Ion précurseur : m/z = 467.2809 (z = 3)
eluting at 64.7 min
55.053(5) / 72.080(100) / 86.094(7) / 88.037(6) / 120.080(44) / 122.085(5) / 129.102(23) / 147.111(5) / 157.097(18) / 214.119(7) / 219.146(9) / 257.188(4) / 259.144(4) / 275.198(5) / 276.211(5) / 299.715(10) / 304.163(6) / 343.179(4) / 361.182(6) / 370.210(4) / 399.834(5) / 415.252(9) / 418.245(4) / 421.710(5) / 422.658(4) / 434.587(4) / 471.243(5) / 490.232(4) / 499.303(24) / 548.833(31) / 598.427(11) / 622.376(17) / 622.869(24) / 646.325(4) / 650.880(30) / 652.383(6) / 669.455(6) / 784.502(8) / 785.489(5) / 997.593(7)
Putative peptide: VGFVGGVDAPLIKK 99%
PTMs: none
Calculated monoisotopic mass: 1398.8235 Da
Cleavages seen: 8 of 13
Protein: ABC transporter (HFX_1477, I3R4M5)
Residues: 196-209
Neutral mass: 1398.821 Da
Matched peaks:
- immonium V, 72.080
- immonium L/I, 86.094
- immonium D, 88.037
- immonium F, 120.080
- a2, 129.102
- y1, 147.111
- b2, 157.097
- internal-VGG, 214.119
- y5^2, 299.715
- b3, 304.163
- internal-GFVG, 361.182
- y12^3, 415.252
- y10^2, 499.303
- y11^2, 548.833
- y5, 598.427
- y12^2, 622.376
- y13^2, 650.880
- y6, 669.455
- y7, 784.502
- y10, 997.593

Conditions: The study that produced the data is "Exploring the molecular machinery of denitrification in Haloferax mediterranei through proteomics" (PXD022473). Taxon: Haloferax mediterranei ATCC 33500. Sample details: strain: R-4 (ATCC 33500); material: membrane fraction (detergent micelles); genotype: wild type; treatment: anaerobic with 50 mM nitrate (denitrifying); time: 6 days anaerobic incubation; medium: 20% salt water with 0.5% yeast extract; extract: Triton X-100 solubilised membrane proteins; method: reversed-phase peptide LC, positive ESI QTOF, Auto MS/MS. Protease used: trypsin. Method used for fragmentation: CID.